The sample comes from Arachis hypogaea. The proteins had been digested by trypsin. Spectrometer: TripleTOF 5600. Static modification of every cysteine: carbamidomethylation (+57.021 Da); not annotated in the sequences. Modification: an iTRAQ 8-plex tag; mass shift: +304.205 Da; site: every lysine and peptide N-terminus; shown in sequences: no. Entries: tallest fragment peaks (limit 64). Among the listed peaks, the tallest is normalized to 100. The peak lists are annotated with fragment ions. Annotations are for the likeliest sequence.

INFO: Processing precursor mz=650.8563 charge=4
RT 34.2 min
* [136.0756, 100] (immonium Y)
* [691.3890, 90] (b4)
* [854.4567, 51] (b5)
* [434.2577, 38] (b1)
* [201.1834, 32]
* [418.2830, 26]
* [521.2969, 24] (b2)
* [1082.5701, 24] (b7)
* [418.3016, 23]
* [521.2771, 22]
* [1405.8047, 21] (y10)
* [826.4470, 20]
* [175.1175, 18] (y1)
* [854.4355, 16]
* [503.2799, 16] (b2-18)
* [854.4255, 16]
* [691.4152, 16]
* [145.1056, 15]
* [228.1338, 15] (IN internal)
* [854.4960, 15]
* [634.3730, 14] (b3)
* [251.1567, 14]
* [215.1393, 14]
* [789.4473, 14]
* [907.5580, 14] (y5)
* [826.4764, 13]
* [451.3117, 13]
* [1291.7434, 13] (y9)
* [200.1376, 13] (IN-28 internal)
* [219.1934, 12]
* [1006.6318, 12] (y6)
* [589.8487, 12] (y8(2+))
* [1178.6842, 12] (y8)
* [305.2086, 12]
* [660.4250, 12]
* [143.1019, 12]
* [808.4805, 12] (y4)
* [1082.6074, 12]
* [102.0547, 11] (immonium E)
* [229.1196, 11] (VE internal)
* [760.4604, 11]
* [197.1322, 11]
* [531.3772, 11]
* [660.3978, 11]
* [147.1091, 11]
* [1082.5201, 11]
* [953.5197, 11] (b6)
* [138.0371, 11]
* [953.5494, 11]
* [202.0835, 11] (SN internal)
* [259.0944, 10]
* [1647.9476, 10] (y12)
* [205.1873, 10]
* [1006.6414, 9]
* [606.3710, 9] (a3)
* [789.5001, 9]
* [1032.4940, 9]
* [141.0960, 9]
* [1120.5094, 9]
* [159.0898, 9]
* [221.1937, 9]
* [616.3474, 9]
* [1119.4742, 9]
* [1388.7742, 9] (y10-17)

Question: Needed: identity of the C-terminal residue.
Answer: Arginine (R)

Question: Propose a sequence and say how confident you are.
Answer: ESLGYVEINLGDVVSNKR (very strong)

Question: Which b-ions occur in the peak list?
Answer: b1, b2, b3, b4, b5, b6 and b7.